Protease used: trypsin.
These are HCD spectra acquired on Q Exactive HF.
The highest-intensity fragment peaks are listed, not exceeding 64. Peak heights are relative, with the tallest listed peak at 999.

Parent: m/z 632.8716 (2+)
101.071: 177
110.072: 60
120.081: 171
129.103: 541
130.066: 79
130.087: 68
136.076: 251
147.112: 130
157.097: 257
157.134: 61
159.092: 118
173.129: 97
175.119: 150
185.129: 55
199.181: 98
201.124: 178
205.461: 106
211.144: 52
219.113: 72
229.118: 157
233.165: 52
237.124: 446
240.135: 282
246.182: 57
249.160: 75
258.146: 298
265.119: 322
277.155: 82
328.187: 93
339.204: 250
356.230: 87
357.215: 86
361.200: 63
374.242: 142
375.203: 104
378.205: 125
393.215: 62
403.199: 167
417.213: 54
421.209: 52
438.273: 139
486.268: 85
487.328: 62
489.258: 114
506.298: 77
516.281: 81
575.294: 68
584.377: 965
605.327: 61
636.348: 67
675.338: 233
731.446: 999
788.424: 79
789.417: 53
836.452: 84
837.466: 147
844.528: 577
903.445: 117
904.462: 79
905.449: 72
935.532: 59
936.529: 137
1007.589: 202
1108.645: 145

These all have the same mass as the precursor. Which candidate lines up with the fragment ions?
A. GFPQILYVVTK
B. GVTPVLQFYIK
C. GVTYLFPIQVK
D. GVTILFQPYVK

Choose C, GVTYLFPIQVK.

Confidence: 0.99
Fragment assignments:
ion	m/z
y1	147.11
y2	246.18
y3	374.24
y4	487.33
y5	584.38
y6	731.45
y7	844.53
y8	1007.59
y9	1108.65
b2	157.10
b3	258.15
b4	421.21
y1-NH3	130.09
y3-H2O	356.23
y3-NH3	357.22
b3-H2O	240.14
b4-H2O	403.20
b5-H2O	516.28
a2	129.10
a4	393.22
internal VT-CO	173.13
internal VT	201.12
internal PI	211.14
internal TY-CO	237.12
internal YL-CO	249.16
internal TY	265.12
internal YL	277.16
internal PIQ	339.20
internal TYL	378.21
internal PIQV	438.27
Imm-Q	101.07
Imm-F	120.08
Imm-Y	136.08